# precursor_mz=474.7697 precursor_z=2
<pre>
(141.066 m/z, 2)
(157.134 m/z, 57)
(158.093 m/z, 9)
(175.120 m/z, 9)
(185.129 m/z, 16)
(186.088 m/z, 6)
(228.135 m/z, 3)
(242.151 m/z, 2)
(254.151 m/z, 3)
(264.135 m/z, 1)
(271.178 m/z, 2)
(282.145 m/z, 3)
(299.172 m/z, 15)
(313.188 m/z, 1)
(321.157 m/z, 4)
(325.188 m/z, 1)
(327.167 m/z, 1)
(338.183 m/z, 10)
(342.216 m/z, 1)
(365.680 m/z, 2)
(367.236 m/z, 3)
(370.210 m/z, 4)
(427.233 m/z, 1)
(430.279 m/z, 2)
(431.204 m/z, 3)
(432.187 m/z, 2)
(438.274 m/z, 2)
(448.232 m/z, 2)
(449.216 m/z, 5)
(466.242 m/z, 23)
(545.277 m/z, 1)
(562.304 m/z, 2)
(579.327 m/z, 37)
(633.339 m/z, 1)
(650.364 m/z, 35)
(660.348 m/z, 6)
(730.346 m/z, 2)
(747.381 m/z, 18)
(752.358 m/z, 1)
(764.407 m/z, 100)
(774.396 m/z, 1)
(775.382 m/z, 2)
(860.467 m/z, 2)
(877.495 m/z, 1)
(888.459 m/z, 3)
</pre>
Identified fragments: y6 = 764.41, a2 = 157.13, y4 = 579.33, y5 = 650.36, y3 = 466.24, y6-NH3 = 747.38, b2 = 185.13, b3 = 299.17, y2 = 338.18, y1 = 175.12, y1-NH3 = 158.09, internal NA = 186.09, y3-NH3 = 449.22, y2-NH3 = 321.16, b4 = 370.21, internal LN = 228.14, b3-NH3 = 282.15, internal LQ = 242.15, y4-NH3 = 562.30, y3-H2O = 448.23, a3 = 271.18, y7-NH3 = 860.47, y7 = 877.50, a4 = 342.22, y5-NH3 = 633.34, internal ALQ = 313.19, internal NALQ = 427.23
Rank 1: ALNALQYR
Probability: 0.99
Formula: C42H69N13O12 | Calculated mass: 947.5189 Da | Matched intensity: 91% | Backbone bonds with an ion: 7 of 7 | Source protein: DCC-interacting protein 13-beta (APPL2, Q8NEU8) | Protein positions: 184-191 | Taxon: Homo sapiens | Order not fixed by the main ion series: none

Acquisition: The sample material stems from Homo sapiens. The spectra were recorded with HCD fragmentation.